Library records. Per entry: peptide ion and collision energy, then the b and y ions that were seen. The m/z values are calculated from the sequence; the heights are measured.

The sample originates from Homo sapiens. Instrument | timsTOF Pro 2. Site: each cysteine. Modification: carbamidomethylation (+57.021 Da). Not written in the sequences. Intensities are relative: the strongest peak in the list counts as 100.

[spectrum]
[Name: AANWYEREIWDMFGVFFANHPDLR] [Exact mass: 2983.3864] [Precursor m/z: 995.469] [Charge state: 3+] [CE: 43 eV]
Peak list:
* 257.124; 57.5 b(3)
* 288.203; 65.0 y(2)
* 376.196; 66.3 y(6)²⁺
* 485.249; 51.3 y(8)²⁺
* 500.283; 25.0 y(4)
* 558.783; 27.5 y(9)²⁺
* 636.828; 63.8 y(11)²⁺
* 637.342; 36.3 y(5)
* 660.312; 28.8 b(10)²⁺
* 751.385; 15.0 y(6)
* 822.422; 32.5 y(7)
* 885.391; 100.0 b(14)²⁺
* 934.925; 15.0 b(15)²⁺
* 969.490; 65.0 y(8)
* 1116.558; 65.0 y(9)
* 1133.537; 27.5 b(9)
* 1215.627; 28.8 y(10)
* 1243.063; 12.5 b(20)²⁺
* 1271.602; 26.2 y(20)²⁺
* 1272.648; 41.3 y(11)
* 1319.617; 28.8 b(10)
* 1349.103; 13.7 b(22)²⁺

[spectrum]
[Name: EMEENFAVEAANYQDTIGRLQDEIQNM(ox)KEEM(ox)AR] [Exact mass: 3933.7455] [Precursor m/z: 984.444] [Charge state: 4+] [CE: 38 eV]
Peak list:
* 261.090; 18.6 b(2)
* 390.133; 100.0 b(3)
* 393.191; 25.4 y(3)
* 519.176; 22.0 b(4)
* 633.218; 46.6 b(5)
* 641.300; 51.7 y(10)²⁺
* 651.277; 22.9 y(5)
* 705.821; 56.8 y(11)²⁺
* 780.287; 39.0 b(6)
* 851.324; 22.0 b(7)
* 950.392; 33.9 b(8)
* 990.467; 21.2 y(16)²⁺
* 1040.450; 11.0 y(8)
* 1079.435; 55.1 b(9)
* 1150.472; 8.5 b(10)
* 1300.608; 9.3 y(21)²⁺
* 1357.629; 8.5 y(22)²⁺
* 1393.148; 21.2 y(23)²⁺
* 1542.722; 28.8 y(26)²⁺
* 1578.240; 40.7 y(27)²⁺

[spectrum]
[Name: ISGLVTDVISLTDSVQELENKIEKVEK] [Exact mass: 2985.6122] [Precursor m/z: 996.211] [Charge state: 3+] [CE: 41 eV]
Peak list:
* 258.145; 26.6 b(3)
* 371.229; 74.5 b(4)
* 470.297; 51.1 b(5)
* 494.295; 24.5 y(8)²⁺
* 503.319; 44.7 y(4)
* 571.345; 10.6 b(6)
* 686.372; 40.4 b(7)
* 785.440; 51.1 b(8)
* 873.540; 10.6 y(7)
* 894.473; 59.6 y(15)²⁺
* 944.997; 52.1 y(16)²⁺
* 1001.539; 46.8 y(17)²⁺
* 1045.055; 25.5 y(18)²⁺
* 1098.641; 16.0 b(11)
* 1101.597; 51.1 y(19)²⁺
* 1116.626; 11.7 y(9)
* 1151.131; 57.5 y(20)²⁺
* 1208.645; 48.9 y(21)²⁺
* 1229.710; 31.9 y(10)
* 1259.168; 76.6 y(22)²⁺
* 1308.703; 100.0 y(23)²⁺
* 1393.755; 24.5 y(25)²⁺
* 1437.271; 37.2 y(26)²⁺

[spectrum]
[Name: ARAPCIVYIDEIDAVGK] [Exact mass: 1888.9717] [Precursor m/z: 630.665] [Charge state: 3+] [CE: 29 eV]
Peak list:
* 466.245; 100.0 b(8)²⁺
* 489.267; 44.8 y(5)
* 602.351; 46.6 y(6)
* 669.350; 77.6 b(6)
* 846.420; 43.1 y(8)
* 931.482; 65.5 b(8)

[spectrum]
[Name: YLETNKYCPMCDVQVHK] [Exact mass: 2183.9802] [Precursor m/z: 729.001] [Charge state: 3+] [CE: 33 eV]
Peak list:
* 284.172; 31.6 y(2)
* 511.299; 63.3 y(4)
* 536.742; 70.9 b(8)²⁺
* 557.263; 12.7 y(9)²⁺
* 610.367; 13.9 y(5)
* 725.394; 78.5 y(6)
* 885.425; 26.6 y(7)
* 890.402; 62.0 y(14)²⁺
* 954.924; 100.0 y(15)²⁺
* 1072.477; 15.2 b(8)

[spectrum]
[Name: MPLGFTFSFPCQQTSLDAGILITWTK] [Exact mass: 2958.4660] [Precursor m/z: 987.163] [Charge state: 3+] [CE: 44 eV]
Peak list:
* 248.160; 18.9 y(2)
* 342.185; 14.9 b(3)
* 399.206; 63.5 b(4)
* 434.240; 77.1 y(3)
* 535.287; 100.0 y(4)
* 546.274; 28.4 b(5)
* 647.322; 43.2 b(6)
* 648.372; 63.5 y(5)
* 761.456; 13.5 y(6)
* 794.391; 63.5 b(7)
* 874.540; 13.5 y(7)
* 881.423; 52.7 b(8)
* 931.561; 45.9 y(8)
* 966.498; 74.3 y(17)²⁺
* 1002.598; 45.9 y(9)
* 1028.491; 60.8 b(9)
* 1040.033; 35.1 y(18)²⁺
* 1117.625; 29.7 y(10)
* 1125.544; 41.9 b(10)
* 1230.709; 81.1 y(11)
* 1285.574; 28.4 b(11)
* 1317.741; 33.8 y(12)
* 1418.789; 35.1 y(13)
* 1541.692; 31.1 b(13)
* 1546.848; 35.1 y(14)
* 1642.739; 16.2 b(14)

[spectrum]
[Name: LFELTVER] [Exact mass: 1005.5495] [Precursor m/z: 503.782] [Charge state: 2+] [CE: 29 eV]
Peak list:
* 261.160; 59.8 b(2)
* 390.202; 29.5 b(3)
* 403.230; 30.3 y(3)
* 504.278; 82.1 y(4)
* 617.362; 100.0 y(5)
* 746.404; 97.3 y(6)
* 893.473; 24.1 y(7)

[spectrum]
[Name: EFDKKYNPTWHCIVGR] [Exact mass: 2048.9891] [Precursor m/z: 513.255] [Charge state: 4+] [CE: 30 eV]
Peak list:
* 277.118; 37.3 b(2)
* 331.209; 18.6 y(3)
* 371.195; 81.3 y(6)²⁺
* 444.293; 88.1 y(4)
* 514.758; 40.7 y(8)²⁺
* 563.285; 74.6 y(9)²⁺
* 604.324; 100.0 y(5)
* 620.306; 64.4 y(10)²⁺
* 741.382; 69.5 y(6)
* 927.462; 62.7 y(7)
* 1028.509; 88.1 y(8)
* 1239.605; 40.7 y(10)